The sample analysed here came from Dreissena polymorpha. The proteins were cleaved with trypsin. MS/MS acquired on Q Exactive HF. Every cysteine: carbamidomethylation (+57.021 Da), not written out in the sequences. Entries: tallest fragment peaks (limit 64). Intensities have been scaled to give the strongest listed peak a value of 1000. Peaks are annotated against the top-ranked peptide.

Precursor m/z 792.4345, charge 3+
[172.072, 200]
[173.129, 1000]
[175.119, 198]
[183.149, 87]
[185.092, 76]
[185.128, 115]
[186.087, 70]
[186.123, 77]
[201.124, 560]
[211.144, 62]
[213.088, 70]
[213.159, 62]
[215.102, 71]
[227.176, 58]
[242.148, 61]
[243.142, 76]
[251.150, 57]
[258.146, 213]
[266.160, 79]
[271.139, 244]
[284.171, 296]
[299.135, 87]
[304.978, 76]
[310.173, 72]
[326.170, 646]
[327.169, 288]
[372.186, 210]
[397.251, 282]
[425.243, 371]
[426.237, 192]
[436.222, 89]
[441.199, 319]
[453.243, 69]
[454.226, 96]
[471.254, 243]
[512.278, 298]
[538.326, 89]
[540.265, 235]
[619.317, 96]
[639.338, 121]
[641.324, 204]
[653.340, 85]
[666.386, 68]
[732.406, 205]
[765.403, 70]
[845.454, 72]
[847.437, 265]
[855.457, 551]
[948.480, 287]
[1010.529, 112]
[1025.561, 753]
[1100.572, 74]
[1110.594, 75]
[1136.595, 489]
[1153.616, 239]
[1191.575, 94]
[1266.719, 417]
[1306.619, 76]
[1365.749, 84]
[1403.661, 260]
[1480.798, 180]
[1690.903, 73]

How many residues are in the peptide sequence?
It has 22 residues.

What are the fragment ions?
y2 +HK = 284.171 | y3 +L = 397.251 | y4 +D = 512.278 | y5 +E = 641.324 | y7 +TL = 855.457 | y9 +GI = 1025.561 | y10 +Q = 1153.616 | y11 +I = 1266.719 | y12 +V = 1365.749 | y13 +D = 1480.798 | b2 +SL = 201.124 | b3 +G = 258.146 | b4 +N = 372.186 | b5 +V = 471.254 | b10 = 1010.529 | y2-H2O = 266.160 | y10-NH3 = 1136.595 | b5-H2O = 453.243 | b5-NH3 = 454.226 | a2 = 173.129 | internal-GN = 172.072 | internal-PL-CO = 183.149 | internal-DP-CO = 185.092 | internal-QG = 186.087 | internal-PL = 211.144 | internal-DP = 213.088 | internal-VI = 213.159 | internal-VD = 215.102 | internal-IQ = 242.148 | internal-LH = 251.150 | internal-GNV = 271.139 | internal-DPL = 326.170 | internal-DPLD = 441.199 | internal-PLDVI = 538.326 | internal-PLDVIQ = 666.386

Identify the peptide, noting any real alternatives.
SLGNVVDPLDVIQGITLEDLHK
ID confidence: 99%
Another precursor seems to contribute: ALAYVDTLQPDGWTDIEMALR [z=3] - y1 = 175.119 | b2 = 185.128 | y6 = 732.406 | y7 = 847.437 | y8 = 948.480 | y10 = 1191.575 | y12 = 1403.661